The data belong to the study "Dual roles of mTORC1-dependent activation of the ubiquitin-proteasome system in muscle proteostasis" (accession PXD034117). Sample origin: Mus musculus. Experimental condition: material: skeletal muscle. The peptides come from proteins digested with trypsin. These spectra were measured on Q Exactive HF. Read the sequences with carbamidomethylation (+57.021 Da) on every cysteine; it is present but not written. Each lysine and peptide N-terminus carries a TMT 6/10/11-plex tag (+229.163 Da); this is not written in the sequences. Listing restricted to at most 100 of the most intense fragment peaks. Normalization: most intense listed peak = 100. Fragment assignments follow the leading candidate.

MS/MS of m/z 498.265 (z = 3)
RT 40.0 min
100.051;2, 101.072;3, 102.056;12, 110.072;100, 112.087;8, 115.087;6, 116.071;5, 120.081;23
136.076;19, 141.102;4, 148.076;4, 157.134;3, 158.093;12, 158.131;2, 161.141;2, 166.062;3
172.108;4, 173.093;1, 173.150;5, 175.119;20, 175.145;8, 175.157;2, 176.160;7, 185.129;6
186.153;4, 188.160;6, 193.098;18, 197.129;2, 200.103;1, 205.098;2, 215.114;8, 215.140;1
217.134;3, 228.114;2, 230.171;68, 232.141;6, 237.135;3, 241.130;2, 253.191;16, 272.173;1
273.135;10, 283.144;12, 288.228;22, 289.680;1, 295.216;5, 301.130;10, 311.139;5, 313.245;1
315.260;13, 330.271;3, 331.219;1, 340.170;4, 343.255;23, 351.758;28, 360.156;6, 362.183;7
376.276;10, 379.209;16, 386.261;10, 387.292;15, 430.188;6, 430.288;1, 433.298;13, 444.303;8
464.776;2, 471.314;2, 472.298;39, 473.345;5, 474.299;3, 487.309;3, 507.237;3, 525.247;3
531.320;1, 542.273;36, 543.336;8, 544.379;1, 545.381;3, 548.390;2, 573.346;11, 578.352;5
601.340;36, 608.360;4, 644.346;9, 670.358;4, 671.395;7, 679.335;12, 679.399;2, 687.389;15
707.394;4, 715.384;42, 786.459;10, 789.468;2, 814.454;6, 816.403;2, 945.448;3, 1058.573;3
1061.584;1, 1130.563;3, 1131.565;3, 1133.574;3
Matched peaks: {"y1": 175.119, "y2": 232.141, "y3": 379.209, "y4": 542.273, "y5": 679.335, "y5(2+)": 340.170, "b1": 343.255, "b2": 472.298, "b3": 601.340, "b4": 715.384, "b5": 814.454, "y1-17": 158.093, "y2-17": 215.114, "y3-17": 362.183, "y4-17": 525.247, "a1": 315.260, "a2": 444.303, "a3": 573.346, "a4": 687.389, "a5": 786.459, "internal FG": 205.098, "internal VH": 237.135, "internal HY-28": 273.135, "internal YF-28": 283.144, "internal HY": 301.130, "internal YF": 311.139, "immonium E": 102.056, "immonium H": 110.072, "immonium R-17": 112.087, "immonium F": 120.081, "immonium Y": 136.076, "tag ion": 230.171}
Peptide call: LEENVHYFGR
Confidence: 0.99
Other candidates: -
Elemental formula: C65[13C]4H102N17[15N]O19
Matched intensity: 64%
Backbone bonds with an ion: 9 of 9
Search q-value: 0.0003
From protein: Complex I assembly factor ACAD9, mitochondrial (Acad9, Q8JZN5)
Protein positions: 505-514
Taxon: Mus musculus
Stretches of unproven order: none